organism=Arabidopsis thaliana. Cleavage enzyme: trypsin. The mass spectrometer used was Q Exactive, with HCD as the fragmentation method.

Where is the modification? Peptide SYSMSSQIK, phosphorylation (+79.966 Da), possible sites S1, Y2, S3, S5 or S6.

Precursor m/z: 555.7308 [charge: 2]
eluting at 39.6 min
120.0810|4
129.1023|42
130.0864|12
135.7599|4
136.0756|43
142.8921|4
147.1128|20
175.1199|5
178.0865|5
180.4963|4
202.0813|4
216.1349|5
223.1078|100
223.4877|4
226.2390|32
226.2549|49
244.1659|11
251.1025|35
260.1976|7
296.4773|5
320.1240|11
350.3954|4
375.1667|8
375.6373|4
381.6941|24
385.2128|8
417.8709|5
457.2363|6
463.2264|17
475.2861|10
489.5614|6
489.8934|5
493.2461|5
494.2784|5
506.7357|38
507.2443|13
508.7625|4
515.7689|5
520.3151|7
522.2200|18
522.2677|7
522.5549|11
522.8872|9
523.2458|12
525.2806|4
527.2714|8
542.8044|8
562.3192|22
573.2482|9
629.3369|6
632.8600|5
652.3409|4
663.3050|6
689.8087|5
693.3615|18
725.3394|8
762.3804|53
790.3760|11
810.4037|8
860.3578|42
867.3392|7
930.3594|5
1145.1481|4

For b2 at 251.1025 and y7 at 860.3578, S3 gives a match and placement on Y2 gives none. A fit to b2 at 251.1025 and y7 at 860.3578 is obtained with S3 and not with S1. Ion evidence (y5 at 562.3192 and y6 at 693.3615) fits S3, not S5. The site turns out to be S3: SYS[Phospho]MSSQIK.

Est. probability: 99%
Explained peaks: 223.1078 (a2), 762.3804 (y7-H3PO4), 136.0756 (immonium Y), 860.3578 (y7), 129.1023 (y1-H2O), 251.1025 (b2), 381.6941 (y7-H3PO4++), 562.3192 (y5), 147.1128 (y1), 693.3615 (y6), 463.2264 (y8-H3PO4++), 130.0864 (y1-NH3), 320.1240 (b3-H3PO4), 475.2861 (y4), 260.1976 (y2)